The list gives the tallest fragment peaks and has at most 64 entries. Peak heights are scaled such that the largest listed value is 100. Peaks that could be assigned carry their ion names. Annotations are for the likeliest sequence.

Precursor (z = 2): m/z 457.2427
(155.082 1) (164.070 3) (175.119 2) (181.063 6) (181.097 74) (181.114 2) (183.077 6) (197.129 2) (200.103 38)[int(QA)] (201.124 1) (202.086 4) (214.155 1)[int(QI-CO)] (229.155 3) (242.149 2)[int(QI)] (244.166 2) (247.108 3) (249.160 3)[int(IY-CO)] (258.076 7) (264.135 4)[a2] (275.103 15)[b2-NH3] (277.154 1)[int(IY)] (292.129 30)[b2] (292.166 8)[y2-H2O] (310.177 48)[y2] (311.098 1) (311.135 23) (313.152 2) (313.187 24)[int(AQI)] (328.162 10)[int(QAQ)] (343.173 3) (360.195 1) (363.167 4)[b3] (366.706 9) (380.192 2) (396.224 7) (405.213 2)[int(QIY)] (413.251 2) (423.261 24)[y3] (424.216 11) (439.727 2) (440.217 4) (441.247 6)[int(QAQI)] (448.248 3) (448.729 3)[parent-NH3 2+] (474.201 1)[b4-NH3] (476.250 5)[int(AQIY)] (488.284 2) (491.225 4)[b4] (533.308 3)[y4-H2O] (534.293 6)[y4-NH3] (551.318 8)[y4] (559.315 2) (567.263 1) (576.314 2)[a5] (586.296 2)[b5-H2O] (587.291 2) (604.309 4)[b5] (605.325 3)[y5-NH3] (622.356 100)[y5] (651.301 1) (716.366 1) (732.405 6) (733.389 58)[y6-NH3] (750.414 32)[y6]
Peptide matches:
1. YQAQIYK (prob. 99%)
Modifications: none
Chemical formula: C43H64N10O12
Precursor mass error: +0.4 ppm
Share of listed intensity explained: 69%
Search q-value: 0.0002
From protein: KaiC domain-containing protein (aq_204, O66582)
Protein's organism: Aquifex aeolicus
Residues the ladder does not order: Y6-K7

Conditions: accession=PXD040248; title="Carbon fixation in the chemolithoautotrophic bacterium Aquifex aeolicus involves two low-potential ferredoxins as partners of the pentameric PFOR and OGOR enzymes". The sample comes from Aquifex aeolicus. Experimental condition: strain: VF5; material: cells; medium: SME mineral medium with H2/CO2 and thiosulfate; time: late exponential phase; extract: soluble fraction. The proteins were cleaved with trypsin. Run on Q Exactive, fragmented with HCD.